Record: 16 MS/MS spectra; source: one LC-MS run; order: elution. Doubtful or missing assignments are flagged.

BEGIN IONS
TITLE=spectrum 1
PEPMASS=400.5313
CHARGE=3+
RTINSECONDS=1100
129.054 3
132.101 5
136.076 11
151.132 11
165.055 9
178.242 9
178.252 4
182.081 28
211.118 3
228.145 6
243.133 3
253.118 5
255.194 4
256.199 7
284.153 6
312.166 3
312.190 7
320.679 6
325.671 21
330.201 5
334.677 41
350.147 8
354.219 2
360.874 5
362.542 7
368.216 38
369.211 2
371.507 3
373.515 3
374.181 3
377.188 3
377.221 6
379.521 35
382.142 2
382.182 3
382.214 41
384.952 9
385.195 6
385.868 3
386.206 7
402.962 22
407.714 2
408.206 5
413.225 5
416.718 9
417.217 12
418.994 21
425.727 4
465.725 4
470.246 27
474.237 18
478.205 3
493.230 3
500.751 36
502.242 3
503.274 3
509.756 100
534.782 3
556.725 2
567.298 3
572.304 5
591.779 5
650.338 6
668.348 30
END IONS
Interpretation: HPDQKNINAY [0.99]
Calculated mass: 1198.5731 Da | Mass error: -0.8 ppm | Matched intensity: 33% | Protein: RNA-binding protein 34 (RBM34, P42696) | Observed mass: 1198.572 Da
Matched peaks: b9(2+) (509.756) | b9-H2O(2+) (500.751) | y1 (182.081) | b8(2+) (474.237) | b7(2+) (417.217) | imm(Y) (136.076) | b3 (350.147) | y7(3+) (284.153) | y2 (253.118) | y7(2+) (425.727) | b8-NH3(2+) (465.725) | b4 (478.205)
Looks chimeric with: ARAGGGPTL (2+, m/z 400.22): y1 (132.101) | b2 (228.145) | y3 (330.201) | b5 (413.225) | b6 (470.246) | b7 (567.298) | y7 (572.304) | b8 (668.348)

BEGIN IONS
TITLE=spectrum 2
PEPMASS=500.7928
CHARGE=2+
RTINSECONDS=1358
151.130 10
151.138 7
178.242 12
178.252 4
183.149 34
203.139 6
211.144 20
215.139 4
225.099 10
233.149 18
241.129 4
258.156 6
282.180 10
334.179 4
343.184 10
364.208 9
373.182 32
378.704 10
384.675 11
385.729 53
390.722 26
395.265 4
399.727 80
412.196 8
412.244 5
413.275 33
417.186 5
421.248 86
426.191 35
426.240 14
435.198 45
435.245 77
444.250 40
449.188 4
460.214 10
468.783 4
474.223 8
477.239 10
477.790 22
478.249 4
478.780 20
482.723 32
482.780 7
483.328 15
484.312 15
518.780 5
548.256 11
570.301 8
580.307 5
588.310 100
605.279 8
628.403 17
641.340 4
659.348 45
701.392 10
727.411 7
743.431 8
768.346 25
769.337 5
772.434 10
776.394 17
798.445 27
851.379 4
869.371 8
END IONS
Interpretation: TRDSKPIAL [0.99]
Calculated mass: 999.5713 Da | Mass error: -0.2 ppm | Matched intensity: 39% | Protein: Cyclin-dependent kinase 12 (CDK12, Q9NYV4) | Observed mass: 999.571 Da
Matched peaks: b5 (588.310) | b7(2+) (399.727) | b8(2+) (435.245) | y4 (413.275) | b3 (373.182) | b7 (798.445) | b7-H2O(2+) (390.722) | y6 (628.403) | b8-H2O(2+) (426.240) | b4 (460.214) | internal-PIA (282.180) | b6(2+) (343.184) | y7 (743.431) | b5-H2O (570.301) | b2 (258.156) | y2 (203.139) | b6-H2O(2+) (334.179) | y4-H2O (395.265) | b2-NH3 (241.129)
Looks chimeric with: SHSHVGYTL (2+, m/z 500.75): b2 (225.099) | y2 (233.149) | b4 (449.188) | b5 (548.256) | b6 (605.279) | b7 (768.346) | y7 (776.394)

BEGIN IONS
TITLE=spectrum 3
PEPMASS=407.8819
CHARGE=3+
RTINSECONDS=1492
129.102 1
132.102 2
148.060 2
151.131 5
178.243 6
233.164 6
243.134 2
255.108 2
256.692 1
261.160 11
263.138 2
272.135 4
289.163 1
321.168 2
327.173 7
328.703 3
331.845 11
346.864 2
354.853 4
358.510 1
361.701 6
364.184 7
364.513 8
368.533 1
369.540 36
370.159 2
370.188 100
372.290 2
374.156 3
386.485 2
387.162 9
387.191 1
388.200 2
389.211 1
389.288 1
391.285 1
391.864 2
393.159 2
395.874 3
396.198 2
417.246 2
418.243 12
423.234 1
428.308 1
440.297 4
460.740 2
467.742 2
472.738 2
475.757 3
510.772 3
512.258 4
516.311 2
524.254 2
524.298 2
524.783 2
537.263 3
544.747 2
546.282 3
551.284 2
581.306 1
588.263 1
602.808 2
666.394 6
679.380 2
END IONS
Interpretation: DRDRYVREL [0.90]
Calculated mass: 1220.6262 Da | Mass error: -1.9 ppm | Matched intensity: 24% | Protein: GDP-fucose protein O-fucosyltransferase 4 (FUT11, Q495W5) | Observed mass: 1220.624 Da
Matched peaks: y8(3+) (369.540) | y6(2+) (418.243) | b3 (387.162) | b2 (272.135) | b8-NH3(2+) (537.263) | y7(2+) (475.757) | b7-NH3(2+) (472.738) | b2-NH3 (255.108) | y3 (417.246) | y2-H2O (243.134) | y4 (516.311) | y1 (132.102) | y5 (679.380)

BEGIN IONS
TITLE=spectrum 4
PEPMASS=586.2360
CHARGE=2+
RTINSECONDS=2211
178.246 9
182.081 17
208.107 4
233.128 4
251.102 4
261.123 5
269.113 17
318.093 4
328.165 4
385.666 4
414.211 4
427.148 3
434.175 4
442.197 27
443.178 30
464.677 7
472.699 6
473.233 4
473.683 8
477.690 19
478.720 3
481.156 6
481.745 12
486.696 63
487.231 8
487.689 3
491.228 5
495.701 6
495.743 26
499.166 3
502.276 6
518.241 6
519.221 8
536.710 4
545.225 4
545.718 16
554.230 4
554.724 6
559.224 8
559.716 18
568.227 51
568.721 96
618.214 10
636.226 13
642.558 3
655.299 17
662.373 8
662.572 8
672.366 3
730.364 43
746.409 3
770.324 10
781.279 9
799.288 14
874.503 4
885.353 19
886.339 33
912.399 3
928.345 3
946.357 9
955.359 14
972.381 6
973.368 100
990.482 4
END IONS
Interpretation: QPFYHDDSY [0.99]
Calculated mass: 1170.4618 Da | Mass error: -3.7 ppm | Matched intensity: 49% | Protein: Transcription factor JunB (JUNB, P17275) | Observed mass: 1170.457 Da
Matched peaks: b8-NH3 (973.368) | b8-H2O(2+) (486.696) | b7-NH3 (886.339) | b7-H2O(2+) (443.178) | b7-H2O (885.353) | b5-H2O (655.299) | y1 (182.081) | y2 (269.113) | y6 (799.288) | y5 (636.226) | b6-H2O (770.324) | y5-H2O (618.214) | y6-H2O (781.279) | y7 (946.357) | b4-NH3 (519.221) | y7(2+) (473.683) | y7-H2O(2+) (464.677) | b8(2+) (495.701) | b8-H2O (972.381) | b4-H2O (518.241) | y4-H2O (481.156) | y2-H2O (251.102) | b6-H2O(2+) (385.666) | b2-H2O (208.107) | internal-DDS (318.093) | y4 (499.166) | y7-H2O (928.345)

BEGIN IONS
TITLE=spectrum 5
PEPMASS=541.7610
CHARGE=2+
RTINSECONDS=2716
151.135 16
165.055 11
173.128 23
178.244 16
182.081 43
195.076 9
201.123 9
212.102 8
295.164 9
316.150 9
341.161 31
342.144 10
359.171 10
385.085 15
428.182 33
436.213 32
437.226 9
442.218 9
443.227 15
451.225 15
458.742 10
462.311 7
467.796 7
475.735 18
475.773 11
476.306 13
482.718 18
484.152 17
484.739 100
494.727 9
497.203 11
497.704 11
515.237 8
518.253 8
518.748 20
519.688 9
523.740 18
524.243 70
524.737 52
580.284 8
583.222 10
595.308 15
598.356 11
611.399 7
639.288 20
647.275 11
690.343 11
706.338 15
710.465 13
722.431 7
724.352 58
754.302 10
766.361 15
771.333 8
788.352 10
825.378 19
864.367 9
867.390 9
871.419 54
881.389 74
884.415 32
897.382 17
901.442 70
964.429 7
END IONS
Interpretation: NPFEKGDLY [0.99]
Calculated mass: 1081.5080 Da | Mass error: -0.5 ppm | Matched intensity: 44% | Protein: DnaJ homolog subfamily A member 2 (DNAJA2, O60884) | Observed mass: 1081.507 Da
Matched peaks: y8(2+) (484.739) | b8 (901.442) | y6 (724.352) | y7 (871.419) | y1 (182.081) | y7(2+) (436.213) | b8-NH3 (884.415) | b3-H2O (341.161) | y8-H2O(2+) (475.735) | b8(2+) (451.225) | y5 (595.308) | y6-H2O (706.338) | b3-NH3 (342.144) | b3 (359.171) | b7 (788.352) | b2-NH3 (195.076) | b8-H2O(2+) (442.218) | y2 (295.164) | b2 (212.102) | b7-NH3 (771.333)
Looks chimeric with: SLDWHPNNV (2+, m/z 541.26): b2 (201.123) | b3 (316.150) | y4 (443.227) | y5 (580.284) | b5 (639.288) | y6 (766.361) | y7 (881.389) | b8 (964.429)

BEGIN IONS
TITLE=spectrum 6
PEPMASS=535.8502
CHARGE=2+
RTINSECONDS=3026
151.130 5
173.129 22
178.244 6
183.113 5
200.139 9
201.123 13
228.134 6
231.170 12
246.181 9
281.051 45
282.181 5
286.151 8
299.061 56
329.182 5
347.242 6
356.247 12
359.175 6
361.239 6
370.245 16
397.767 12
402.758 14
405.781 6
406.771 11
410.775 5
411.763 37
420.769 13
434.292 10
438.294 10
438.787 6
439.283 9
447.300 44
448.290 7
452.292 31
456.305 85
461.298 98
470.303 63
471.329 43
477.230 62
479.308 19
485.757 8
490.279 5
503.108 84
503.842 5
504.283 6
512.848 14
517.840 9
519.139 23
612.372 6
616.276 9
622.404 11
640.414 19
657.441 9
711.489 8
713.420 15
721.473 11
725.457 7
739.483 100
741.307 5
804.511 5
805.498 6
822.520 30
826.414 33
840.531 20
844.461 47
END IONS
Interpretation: ERLKLVTVL [0.99]
Calculated mass: 1069.6859 Da | Mass error: -0.1 ppm | Matched intensity: 37% | Protein: Zinc transporter ZIP9 (SLC39A9, Q9NUM3) | Observed mass: 1069.686 Da
Matched peaks: b6 (739.483) | b8-H2O(2+) (461.298) | b8(2+) (470.303) | y8(2+) (471.329) | b7-H2O(2+) (411.763) | b7-H2O (822.520) | b7 (840.531) | b5 (640.414) | b6(2+) (370.245) | b7(2+) (420.769) | y2 (231.170) | b5-H2O (622.404) | b6-H2O (721.473) | a6 (711.489) | b2 (286.151) | b6-H2O(2+) (361.239)
Looks chimeric with: NLMEQPIKV (2+, m/z 536.30): b2 (228.134) | y2 (246.181) | b3 (359.175) | b5 (616.276) | y6 (713.420) | b7 (826.414) | y7 (844.461)

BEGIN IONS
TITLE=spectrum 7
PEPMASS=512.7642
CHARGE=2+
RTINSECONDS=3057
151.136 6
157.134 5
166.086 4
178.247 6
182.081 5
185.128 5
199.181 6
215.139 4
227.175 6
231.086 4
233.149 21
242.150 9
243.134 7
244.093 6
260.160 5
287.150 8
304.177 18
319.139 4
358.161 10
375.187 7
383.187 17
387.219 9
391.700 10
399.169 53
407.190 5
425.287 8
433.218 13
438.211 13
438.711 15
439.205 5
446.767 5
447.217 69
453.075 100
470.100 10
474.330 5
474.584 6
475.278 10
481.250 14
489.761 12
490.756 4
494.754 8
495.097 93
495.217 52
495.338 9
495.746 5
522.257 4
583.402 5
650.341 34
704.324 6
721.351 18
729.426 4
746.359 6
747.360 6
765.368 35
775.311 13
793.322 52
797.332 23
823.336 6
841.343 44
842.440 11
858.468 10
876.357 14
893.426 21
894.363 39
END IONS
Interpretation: FRAGAFDQL [0.99]
Calculated mass: 1023.5138 Da | Mass error: +0.1 ppm | Matched intensity: 29% | Protein: Signal recognition particle subunit SRP54 (SRP54, P61011) | Observed mass: 1023.514 Da
Matched peaks: b8(2+) (447.217) | b7 (765.368) | b6 (650.341) | b8 (893.426) | y7 (721.351) | b2 (304.177) | b7(2+) (383.187) | b8-H2O(2+)+i (438.711) | b8-H2O(2+) (438.211) | y3-NH3 (358.161) | y2-H2O (242.150) | b2-NH3 (287.150) | y2-NH3 (243.134) | y3 (375.187) | b7-H2O (747.360) | y7-NH3 (704.324) | y2 (260.160) | y4 (522.257)

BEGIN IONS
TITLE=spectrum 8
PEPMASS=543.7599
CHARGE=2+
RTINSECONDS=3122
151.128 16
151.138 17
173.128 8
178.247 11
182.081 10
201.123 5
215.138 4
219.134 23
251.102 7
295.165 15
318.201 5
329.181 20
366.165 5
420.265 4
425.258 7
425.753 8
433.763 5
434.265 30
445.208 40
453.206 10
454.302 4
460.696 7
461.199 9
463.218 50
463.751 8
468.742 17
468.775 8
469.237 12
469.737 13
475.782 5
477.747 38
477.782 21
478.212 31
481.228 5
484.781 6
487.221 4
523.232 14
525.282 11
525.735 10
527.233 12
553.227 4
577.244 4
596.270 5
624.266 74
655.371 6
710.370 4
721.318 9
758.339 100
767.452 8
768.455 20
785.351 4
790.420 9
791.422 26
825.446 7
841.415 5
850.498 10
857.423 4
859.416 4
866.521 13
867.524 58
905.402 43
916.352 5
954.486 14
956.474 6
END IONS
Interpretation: SLQPPDM(ox)SPV [0.90]
Calculated mass: 1085.5063 Da | Mass error: -1.0 ppm | Matched intensity: 14% | Protein: Coronin-7 (CORO7, P57737) | Observed mass: 1085.505 Da
Matched peaks: y7 (758.339) | b3 (329.181) | a2 (173.128) | b2 (201.123) | b7 (785.351) | y2 (215.138)
Looks chimeric with: YPYEAPPSY (2+, m/z 543.74): y1 (182.081) | y3 (366.165) | y4 (463.218) | b4 (553.227) | b5 (624.266) | b6 (721.318) | b8 (905.402)

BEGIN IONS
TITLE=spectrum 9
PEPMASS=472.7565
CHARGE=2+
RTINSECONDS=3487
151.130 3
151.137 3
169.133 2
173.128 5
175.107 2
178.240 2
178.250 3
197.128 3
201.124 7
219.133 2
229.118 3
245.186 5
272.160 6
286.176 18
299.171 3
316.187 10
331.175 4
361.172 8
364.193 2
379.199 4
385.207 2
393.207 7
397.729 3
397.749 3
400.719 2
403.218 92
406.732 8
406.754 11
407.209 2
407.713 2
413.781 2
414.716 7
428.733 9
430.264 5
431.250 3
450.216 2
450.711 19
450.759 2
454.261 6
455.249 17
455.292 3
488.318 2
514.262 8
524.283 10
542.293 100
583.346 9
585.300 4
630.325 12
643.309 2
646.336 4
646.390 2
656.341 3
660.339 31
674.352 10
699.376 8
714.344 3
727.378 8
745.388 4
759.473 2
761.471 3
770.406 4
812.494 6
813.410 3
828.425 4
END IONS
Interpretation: GLQSGVDIGV [0.40]; LGQTNEGLI [0.30]; none of these [0.30]
Another sequence also explains some of the peaks.
Observed mass: 943.498 Da
Matched peaks (top candidate): b6 (542.293) | y4 (403.218) | b6-H2O (524.283) | y7 (646.336) | b8 (770.406) | b3 (299.171) | y2 (175.107) | y4-H2O (385.207)
Looks chimeric with: TVAPFNPTV (2+, m/z 473.26): b2 (201.124) | y2 (219.133) | b3 (272.160) | y3 (316.187) | b6 (630.325) | y6 (674.352) | b7 (727.378) | y7 (745.388) | b8 (828.425)

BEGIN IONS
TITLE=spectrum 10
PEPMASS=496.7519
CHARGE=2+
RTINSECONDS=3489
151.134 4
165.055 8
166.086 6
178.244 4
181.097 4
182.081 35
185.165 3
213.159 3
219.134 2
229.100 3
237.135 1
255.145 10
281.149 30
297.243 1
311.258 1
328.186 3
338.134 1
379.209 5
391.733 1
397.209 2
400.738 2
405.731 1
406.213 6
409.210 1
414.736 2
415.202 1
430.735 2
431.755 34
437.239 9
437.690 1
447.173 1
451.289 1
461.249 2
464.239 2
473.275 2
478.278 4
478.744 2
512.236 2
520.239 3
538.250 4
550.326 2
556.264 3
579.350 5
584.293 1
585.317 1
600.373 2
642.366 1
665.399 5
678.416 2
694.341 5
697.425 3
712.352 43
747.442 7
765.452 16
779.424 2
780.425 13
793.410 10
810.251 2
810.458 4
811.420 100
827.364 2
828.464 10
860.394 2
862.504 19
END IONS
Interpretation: EPESLGVVY [0.99]
Calculated mass: 991.4862 Da | Mass error: +3.0 ppm | Matched intensity: 51% | Protein: E3 ubiquitin-protein ligase RNF113A (RNF113A, O15541) | Observed mass: 991.489 Da
Matched peaks: b8 (811.420) | b7 (712.352) | y1 (182.081) | y2 (281.149) | b8-H2O (793.410) | y4 (437.239) | b7-H2O (694.341) | b5-H2O (538.250) | b5 (556.264) | y5 (550.326) | b3-H2O (338.134)
Looks chimeric with: MPSVKVSVF (2+, m/z 497.28): y1 (166.086) | b2 (229.100) | b4 (415.202) | y5 (579.350) | b6 (642.366) | y6 (678.416) | y7 (765.452) | b8 (828.464) | y8 (862.504)

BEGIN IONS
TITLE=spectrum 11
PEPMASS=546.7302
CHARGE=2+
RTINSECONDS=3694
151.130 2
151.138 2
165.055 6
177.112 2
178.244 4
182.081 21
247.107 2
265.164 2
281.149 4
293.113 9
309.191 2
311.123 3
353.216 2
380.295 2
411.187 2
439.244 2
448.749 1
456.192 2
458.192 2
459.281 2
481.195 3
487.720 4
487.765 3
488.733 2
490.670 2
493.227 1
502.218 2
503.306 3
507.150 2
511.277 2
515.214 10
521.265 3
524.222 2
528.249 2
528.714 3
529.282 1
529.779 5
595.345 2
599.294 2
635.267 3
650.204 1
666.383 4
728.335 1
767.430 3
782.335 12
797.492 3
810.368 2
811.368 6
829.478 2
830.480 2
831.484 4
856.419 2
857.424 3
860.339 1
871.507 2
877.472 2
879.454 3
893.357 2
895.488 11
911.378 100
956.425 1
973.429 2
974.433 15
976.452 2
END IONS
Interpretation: FPSESSFEY [0.90]
Calculated mass: 1091.4448 Da | Mass error: +1.0 ppm | Matched intensity: 47% | Protein: TLR adapter interacting with SLC15A4 on the lysosome (TASL, Q9HAI6) | Observed mass: 1091.446 Da
Matched peaks: b8 (911.378) | y1 (182.081) | b7 (782.335) | y2-H2O (293.113) | b6 (635.267) | y2 (311.123) | y3 (458.192)

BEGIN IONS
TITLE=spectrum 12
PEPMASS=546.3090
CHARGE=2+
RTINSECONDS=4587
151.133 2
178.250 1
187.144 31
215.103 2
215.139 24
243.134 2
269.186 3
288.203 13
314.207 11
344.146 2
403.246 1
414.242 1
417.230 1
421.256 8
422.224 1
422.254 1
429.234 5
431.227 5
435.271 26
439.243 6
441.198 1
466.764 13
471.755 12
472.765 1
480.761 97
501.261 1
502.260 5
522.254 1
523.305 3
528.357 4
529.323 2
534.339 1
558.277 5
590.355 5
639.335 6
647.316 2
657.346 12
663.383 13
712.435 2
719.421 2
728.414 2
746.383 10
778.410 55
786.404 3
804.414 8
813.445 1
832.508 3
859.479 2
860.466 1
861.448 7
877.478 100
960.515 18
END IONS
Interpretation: TLVDEVFRI [0.99]
Calculated mass: 1090.6023 Da | Mass error: +1.1 ppm | Matched intensity: 82% | Protein: Replication protein A 32 kDa subunit (RPA2, P15927) | Observed mass: 1090.603 Da
Matched peaks: y7 (877.478) | b8(2+) (480.761) | y6 (778.410) | a2 (187.144) | y3 (435.271) | b2 (215.139) | b8 (960.515) | y5 (663.383) | y2 (288.203) | b8-H2O(2+) (471.755) | b6 (657.346) | b3 (314.207) | b7 (804.414) | b6-H2O (639.335) | y7(2+) (439.243) | b4 (429.234) | b5 (558.277) | b7-H2O (786.404) | internal-VD (215.103) | internal-VDE (344.146) | internal-VFR (403.246) | y4 (534.339)

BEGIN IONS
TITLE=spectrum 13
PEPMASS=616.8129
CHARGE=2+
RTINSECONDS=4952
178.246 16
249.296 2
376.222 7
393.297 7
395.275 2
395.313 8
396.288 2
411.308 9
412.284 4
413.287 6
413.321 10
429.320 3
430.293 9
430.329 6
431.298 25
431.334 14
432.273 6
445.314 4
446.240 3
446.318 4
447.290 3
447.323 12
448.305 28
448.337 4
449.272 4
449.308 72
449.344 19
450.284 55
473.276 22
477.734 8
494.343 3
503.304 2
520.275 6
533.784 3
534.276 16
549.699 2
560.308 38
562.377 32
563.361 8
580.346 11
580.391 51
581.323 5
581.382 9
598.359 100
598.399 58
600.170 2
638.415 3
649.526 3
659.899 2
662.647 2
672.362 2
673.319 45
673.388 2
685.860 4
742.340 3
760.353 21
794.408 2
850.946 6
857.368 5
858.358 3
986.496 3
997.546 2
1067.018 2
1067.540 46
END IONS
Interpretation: YPSPDISPPIF [0.99]
Calculated mass: 1231.6125 Da | Mass error: -1.0 ppm | Matched intensity: 21% | Protein: Src-like-adapter (SLA, Q13239) | Observed mass: 1231.611 Da
Matched peaks: b10 (1067.540) | b6 (673.319) | y5 (560.308) | y4 (473.276) | b7 (760.353) | y3 (376.222) | b7-H2O (742.340) | y6 (673.388)

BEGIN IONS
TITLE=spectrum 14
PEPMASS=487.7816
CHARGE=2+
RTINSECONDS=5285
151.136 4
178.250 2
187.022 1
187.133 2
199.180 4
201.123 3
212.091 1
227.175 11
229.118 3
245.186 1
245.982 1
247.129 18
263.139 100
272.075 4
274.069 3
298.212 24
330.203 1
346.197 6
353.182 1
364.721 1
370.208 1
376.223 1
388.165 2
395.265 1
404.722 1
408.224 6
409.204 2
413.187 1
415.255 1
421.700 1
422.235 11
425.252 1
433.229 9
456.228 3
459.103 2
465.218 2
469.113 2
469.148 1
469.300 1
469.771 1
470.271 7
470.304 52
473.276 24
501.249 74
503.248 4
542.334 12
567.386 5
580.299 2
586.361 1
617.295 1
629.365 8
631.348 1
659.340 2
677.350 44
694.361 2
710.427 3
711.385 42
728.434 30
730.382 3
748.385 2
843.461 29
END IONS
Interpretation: ILAPFSVDL [0.99]
Calculated mass: 973.5484 Da | Mass error: +0.2 ppm | Matched intensity: 36% | Protein: Solute carrier family 22 member 16 (SLC22A16, Q86VW1) | Observed mass: 973.549 Da
Matched peaks: y6 (677.350) | b7 (728.434) | b8 (843.461) | b3 (298.212) | y2 (247.129) | b5 (542.334) | b2 (227.175) | y4 (433.229) | b6 (629.365) | y3 (346.197) | a2 (199.180) | y7-H2O (730.382) | b7-H2O (710.427) | y2-H2O (229.118) | y6-H2O (659.340) | y7 (748.385) | y5 (580.299) | b4 (395.265)

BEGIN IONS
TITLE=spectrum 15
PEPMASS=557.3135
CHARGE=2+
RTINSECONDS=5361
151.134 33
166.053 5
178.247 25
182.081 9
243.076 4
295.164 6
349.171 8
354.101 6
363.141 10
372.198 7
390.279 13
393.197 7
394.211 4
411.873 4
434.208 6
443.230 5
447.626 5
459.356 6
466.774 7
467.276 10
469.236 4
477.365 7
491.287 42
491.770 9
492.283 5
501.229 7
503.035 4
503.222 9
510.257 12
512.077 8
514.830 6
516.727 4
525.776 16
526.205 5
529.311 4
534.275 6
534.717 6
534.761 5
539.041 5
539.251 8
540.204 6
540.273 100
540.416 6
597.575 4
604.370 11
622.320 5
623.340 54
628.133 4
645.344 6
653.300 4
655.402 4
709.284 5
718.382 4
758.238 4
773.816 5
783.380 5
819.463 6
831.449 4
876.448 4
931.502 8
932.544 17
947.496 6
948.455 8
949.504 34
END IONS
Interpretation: SPPDLLPVLY [0.90]
Calculated mass: 1112.6118 Da | Mass error: +0.6 ppm | Matched intensity: 23% | Protein: DNA ligase 1 (LIG1, P18858) | Observed mass: 1112.612 Da
Matched peaks: b6 (623.340) | y4 (491.287) | b9 (932.544) | b5 (510.257) | y5 (604.370) | y1 (182.081) | b8 (819.463) | y2 (295.164)

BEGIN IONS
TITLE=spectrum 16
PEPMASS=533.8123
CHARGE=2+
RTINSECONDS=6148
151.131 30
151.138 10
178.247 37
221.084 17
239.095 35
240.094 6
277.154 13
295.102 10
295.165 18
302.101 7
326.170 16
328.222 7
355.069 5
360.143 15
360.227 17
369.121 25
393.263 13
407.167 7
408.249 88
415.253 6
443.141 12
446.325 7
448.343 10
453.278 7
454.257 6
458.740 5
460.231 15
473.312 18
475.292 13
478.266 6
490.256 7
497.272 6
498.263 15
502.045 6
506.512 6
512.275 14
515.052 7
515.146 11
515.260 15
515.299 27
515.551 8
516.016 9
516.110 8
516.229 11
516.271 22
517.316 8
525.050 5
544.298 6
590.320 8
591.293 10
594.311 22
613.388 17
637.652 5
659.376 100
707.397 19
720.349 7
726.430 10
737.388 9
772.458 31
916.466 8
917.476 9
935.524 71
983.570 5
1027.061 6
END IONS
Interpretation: VLFLGELYL [0.90]; LVFDALIYI [0.10]
Another sequence also explains some of the peaks.
Calculated mass: 1065.6110 Da | Mass error: -0.9 ppm | Matched intensity: 39% | Protein: Polyadenylate-binding protein-interacting protein 1 (PAIP1, Q9H074) | Observed mass: 1065.610 Da
Matched peaks (top candidate): b6 (659.376) | y3 (408.249) | b8 (935.524) | b7 (772.458) | y5 (594.311) | y6 (707.397) | b4 (473.312) | y2 (295.165) | b3 (360.227) | y2-H2O (277.154)

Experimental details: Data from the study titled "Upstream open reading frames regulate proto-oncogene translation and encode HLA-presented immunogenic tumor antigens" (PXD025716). Sample source (organism): Homo sapiens. HLA class I immunoaffinity purification with pan-HLA antibody W6/32 from CD34-enriched progenitor cells; peptides separated on 25 cm PepMap nano-LC column, 90 min gradient, Orbitrap Fusion Lumos, data-dependent top-speed CID, m/z 400–650. No protease was added before measurement. MS/MS fragmentation: CID.